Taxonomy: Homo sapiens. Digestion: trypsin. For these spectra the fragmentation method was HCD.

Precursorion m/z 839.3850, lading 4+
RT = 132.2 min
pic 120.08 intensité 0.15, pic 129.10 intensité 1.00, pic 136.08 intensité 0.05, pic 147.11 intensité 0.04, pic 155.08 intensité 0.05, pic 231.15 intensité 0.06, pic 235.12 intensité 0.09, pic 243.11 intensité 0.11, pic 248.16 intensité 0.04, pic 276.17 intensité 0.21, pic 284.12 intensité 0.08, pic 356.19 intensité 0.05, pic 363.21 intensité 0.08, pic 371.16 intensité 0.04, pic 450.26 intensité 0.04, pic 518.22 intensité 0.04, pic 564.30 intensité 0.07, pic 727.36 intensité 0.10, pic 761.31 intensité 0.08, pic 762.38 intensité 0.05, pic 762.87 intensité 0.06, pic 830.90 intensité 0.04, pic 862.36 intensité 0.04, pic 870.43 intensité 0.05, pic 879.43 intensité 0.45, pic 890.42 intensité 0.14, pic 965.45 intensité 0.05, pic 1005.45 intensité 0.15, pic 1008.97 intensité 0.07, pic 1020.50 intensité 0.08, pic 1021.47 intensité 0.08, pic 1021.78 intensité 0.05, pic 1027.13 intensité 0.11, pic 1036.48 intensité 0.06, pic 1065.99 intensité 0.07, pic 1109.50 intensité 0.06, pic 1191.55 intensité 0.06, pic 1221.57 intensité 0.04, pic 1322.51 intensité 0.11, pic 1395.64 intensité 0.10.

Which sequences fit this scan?
  FKPGESFGGETSNSGDPHKGFSVDYYNTTTK (confidence 0.99)

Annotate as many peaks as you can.
imm. F 120.08 | y1-H2O 129.10 | imm. Y 136.08 | y1 147.11 | internal PG 155.08 | internal PH 235.12 | y2 248.16 | b2 276.17 | internal PGE 284.12 | b3-NH3 356.19 | internal PHK 363.21 | internal PGES 371.16 | y4 450.26 | internal PGESF 518.22 | y5 564.30 | y6 727.36 | y13²⁺ 762.38 | y14²⁺ 830.90 | y15-H2O²⁺ 870.43 | y15²⁺ 879.43 | y7 890.42 | y17²⁺ 965.45 | y8 1005.45 | b20²⁺ 1008.97 | y29³⁺ 1027.13 | b10 1036.48 | y19²⁺ 1065.99 | y20²⁺ 1109.50 | y10 1191.55 | y12 1395.64